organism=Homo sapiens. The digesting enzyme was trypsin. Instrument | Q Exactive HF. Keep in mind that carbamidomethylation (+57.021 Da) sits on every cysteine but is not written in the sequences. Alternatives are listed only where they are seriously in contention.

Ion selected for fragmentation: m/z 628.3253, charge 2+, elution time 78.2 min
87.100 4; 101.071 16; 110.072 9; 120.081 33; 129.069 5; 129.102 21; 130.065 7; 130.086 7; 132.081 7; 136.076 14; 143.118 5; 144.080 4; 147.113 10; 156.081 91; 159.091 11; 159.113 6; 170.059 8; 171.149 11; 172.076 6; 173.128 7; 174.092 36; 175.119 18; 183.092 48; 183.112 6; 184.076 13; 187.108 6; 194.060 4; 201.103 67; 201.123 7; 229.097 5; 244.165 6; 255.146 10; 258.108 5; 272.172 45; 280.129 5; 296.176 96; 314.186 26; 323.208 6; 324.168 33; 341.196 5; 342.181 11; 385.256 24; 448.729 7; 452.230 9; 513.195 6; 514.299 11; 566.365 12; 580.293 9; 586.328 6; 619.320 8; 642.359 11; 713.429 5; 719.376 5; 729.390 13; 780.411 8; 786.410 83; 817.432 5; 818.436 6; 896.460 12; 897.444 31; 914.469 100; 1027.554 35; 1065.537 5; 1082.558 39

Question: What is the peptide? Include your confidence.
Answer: (+42.01)-WLQGSQELPR
Estimated probability: 0.85
Alternatives: something unlisted (prob. 0.15)

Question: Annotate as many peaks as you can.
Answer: immonium Q = 101.071, immonium W = 159.091, y1 = 175.119, a1 = 201.103, b1 = 229.097, y2-NH3 = 255.146, internal QE = 258.108, y2 = 272.172, a2 = 314.186, b2-H2O = 324.168, b2 = 342.181, y3 = 385.256, y8-H2O++ = 448.729, b3-H2O = 452.230, y4 = 514.299, p-H2O++ = 619.320, y5 = 642.359, y6 = 729.390, y7 = 786.410, y8-H2O = 896.460, y8-NH3 = 897.444, y8 = 914.469, y9 = 1027.554

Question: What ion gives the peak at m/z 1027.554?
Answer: m/z 1027.554: y9, the last 9 residues (LQGSQELPR), charge 1+.

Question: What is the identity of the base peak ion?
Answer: m/z 914.469: y8, the last 8 residues (QGSQELPR), charge 1+.

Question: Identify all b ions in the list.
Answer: b1 and b2.

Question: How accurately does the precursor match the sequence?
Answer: Calculated m/z: 628.3251; error: +0.3 ppm.